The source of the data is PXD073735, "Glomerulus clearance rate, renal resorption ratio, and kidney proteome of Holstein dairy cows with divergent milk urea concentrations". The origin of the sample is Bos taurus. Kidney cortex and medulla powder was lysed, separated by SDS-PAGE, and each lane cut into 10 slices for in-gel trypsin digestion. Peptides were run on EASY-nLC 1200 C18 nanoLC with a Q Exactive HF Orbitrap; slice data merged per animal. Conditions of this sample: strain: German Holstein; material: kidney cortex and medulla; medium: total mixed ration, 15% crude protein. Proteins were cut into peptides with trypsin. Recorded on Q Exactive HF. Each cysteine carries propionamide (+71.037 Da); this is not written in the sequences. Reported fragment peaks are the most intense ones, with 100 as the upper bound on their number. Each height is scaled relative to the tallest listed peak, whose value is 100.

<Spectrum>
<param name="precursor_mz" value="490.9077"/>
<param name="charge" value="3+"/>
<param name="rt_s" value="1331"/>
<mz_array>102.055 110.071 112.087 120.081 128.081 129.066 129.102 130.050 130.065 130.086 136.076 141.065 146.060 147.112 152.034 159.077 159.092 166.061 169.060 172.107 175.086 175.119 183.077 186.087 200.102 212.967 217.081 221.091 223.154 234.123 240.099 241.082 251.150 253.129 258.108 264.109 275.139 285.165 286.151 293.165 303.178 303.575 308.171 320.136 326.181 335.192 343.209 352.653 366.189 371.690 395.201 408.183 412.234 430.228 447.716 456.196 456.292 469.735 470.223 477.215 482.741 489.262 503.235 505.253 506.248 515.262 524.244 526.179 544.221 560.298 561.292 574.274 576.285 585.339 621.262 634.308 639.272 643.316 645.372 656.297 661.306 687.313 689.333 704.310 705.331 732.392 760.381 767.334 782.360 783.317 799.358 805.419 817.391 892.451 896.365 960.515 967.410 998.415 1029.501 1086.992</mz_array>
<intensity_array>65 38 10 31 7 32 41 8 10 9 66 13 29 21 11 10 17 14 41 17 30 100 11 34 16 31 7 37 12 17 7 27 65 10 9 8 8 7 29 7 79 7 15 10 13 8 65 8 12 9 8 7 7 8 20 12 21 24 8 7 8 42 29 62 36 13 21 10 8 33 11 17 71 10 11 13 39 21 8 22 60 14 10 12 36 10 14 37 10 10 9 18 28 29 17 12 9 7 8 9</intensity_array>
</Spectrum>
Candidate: GQGAQHSGYEIPAR
How sure: 99%
Not ruled out: none close
Molecular formula: C62H95N21O21
Theoretical neutral mass: 1469.7011 Da
Explained intensity: 29%
From protein: Kinesin light chain 4 (KLC4, Q2HJJ0)
Protein's organism: Bos taurus
Neutral mass: 1469.701 Da
Order not shown by the fragments: G1-Q2, G3-Q5, G8-Y9, P12-A13
Annotation:
ion	m/z
imm(E)	102.055
imm(H)	110.071
imm(R-NH3)	112.087
imm(Y)	136.076
b2-NH3	169.060
y3²⁺	172.107
y1	175.119
b2	186.087
y3-NH3	326.181
y3	343.209
y6-NH3²⁺	366.189
y4	456.292
y9-H2O²⁺	506.248
y9²⁺	515.262
y5	585.339
y12-H2O²⁺	634.308
y12²⁺	643.316
y7	805.419
y8	892.451
y9	1029.501